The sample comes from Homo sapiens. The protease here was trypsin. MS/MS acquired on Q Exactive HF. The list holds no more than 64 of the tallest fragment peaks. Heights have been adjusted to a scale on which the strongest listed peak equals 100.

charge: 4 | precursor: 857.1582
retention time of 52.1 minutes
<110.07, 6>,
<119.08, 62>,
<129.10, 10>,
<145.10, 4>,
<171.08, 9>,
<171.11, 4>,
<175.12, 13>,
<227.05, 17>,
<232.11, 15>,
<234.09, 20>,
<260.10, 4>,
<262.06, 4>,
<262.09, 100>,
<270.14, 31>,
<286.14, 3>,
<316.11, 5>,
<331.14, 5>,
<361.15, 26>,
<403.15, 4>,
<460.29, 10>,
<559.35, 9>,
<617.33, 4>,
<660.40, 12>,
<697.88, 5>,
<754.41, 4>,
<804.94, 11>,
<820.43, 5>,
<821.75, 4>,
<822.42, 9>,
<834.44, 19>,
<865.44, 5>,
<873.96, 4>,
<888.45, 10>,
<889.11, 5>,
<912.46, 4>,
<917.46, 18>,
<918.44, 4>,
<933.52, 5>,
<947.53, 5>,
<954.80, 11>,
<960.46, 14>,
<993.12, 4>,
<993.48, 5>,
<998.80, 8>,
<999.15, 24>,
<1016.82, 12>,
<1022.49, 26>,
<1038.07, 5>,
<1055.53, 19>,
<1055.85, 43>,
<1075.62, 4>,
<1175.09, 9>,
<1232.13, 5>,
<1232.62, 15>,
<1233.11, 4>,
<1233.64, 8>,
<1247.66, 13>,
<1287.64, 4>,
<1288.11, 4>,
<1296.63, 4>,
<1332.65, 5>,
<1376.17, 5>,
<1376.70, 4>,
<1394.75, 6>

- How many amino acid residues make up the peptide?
  Residues: 30.

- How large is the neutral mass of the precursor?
  It is 3424.604 Da, since (m/z − 1.00728) × 4 gives that value.

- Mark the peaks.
  262.09 b2; 1022.49 y27^3+; 361.15 b3; 234.09 a2; 834.44 y7; 1055.53 y28^3+; 917.46 y24^3+; 232.11 internal C(+57.02)V-CO; 960.46 y25^3+; 175.12 y1; 1247.66 y11; 660.40 y6; 804.94 y14^2+; 460.29 y4; 888.45 y23^3+; 559.35 y5; 1175.09 y20^2+; 998.80 y26^3+; 110.07 imm H; 1394.75 y12; 316.11 internal ADE; 947.53 y8; 1232.13 y21^2+; 331.14 internal C(+57.02)VA; 697.88 y12^2+; 1296.63 y22^2+; 260.10 internal C(+57.02)V; 403.15 internal ADES; 821.75 y21^3+; 1075.62 y9; 754.41 y13^2+; 1287.64 y22-H2O^2+; 171.11 internal VA; 1288.11 y22-NH3^2+; 286.14 internal VAD

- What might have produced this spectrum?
  1. TC(+57.02)VADESAENC(+57.02)DKSLHTLFGDKLC(+71.04)TVATLR	90%